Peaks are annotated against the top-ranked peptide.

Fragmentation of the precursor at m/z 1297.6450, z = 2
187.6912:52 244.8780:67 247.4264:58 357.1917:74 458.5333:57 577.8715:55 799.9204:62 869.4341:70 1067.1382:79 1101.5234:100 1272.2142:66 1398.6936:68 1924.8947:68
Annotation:
m/z 869.4341: y8+
m/z 1101.5234: y10+
m/z 1398.6936: y13+
m/z 1924.8947: y18+
m/z 357.1917: b3+
Suggested sequence: GLWVTLPGEENPSITMIGSSNYTK
Match confidence: 60%
Observed mass: 2593.275 Da

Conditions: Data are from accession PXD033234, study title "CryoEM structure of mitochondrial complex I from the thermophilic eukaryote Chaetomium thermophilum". This one is from Thermochaetoides thermophila. Sample details: material: purified mitochondrial complex I. Protease used: trypsin. How were the spectra acquired? On Orbitrap Fusion Lumos, using HCD.